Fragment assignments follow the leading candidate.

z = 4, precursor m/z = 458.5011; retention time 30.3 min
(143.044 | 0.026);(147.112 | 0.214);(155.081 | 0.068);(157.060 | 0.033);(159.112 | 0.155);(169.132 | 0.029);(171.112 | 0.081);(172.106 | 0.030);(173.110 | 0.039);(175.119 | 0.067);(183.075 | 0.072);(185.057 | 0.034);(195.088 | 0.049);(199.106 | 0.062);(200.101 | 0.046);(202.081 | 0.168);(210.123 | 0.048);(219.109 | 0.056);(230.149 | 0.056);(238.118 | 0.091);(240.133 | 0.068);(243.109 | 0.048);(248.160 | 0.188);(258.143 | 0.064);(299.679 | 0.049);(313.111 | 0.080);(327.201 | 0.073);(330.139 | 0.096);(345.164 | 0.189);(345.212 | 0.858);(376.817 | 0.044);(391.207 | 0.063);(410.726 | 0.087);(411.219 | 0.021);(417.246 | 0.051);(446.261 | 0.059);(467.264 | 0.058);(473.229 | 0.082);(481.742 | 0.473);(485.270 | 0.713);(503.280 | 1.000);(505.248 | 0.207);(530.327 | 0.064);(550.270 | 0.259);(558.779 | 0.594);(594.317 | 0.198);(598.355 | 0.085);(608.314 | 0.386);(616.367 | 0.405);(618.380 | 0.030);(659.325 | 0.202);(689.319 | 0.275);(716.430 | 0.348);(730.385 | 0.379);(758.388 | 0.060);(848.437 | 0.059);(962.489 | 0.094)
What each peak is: 503.28 (y5), 345.21 (y3), 485.27 (y5-H2O), 558.78 (b11++), 481.74 (b9++), 616.37 (y6), 608.31 (b12++), 550.27 (b11-NH3++), 147.11 (y1), 505.25 (int PVGHN), 248.16 (y2), 202.08 (b2), 330.14 (b3), 598.36 (y6-H2O), 473.23 (b9-NH3++), 171.11 (int IG), 313.11 (b3-NH3), 327.20 (y3-H2O), 155.08 (int PG), 391.21 (int PVGH), 199.11 (int TP), 848.44 (b8), 446.26 (y4), 230.15 (y2-H2O), 299.68 (y6-H2O++), 195.09 (int GH), 243.11 (int NQ), 173.11 (y3++), 185.06 (b2-NH3)
Proposed peptide: SNQKPVGHNPGVIGTPTK (confident, 99%)
Elemental formula: C79H131N25O25; Theoretical neutral mass: 1829.9748 Da; Precursor neutral mass: 1829.975 Da; Residues whose order the peaks leave open: S1-N2, K4-H8, P10-G11

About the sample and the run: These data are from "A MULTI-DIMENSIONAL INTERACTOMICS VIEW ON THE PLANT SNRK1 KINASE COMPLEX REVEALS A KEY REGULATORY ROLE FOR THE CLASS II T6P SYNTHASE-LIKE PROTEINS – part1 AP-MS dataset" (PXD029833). Source species: Arabidopsis thaliana. Proteins were subjected to digestion with trypsin.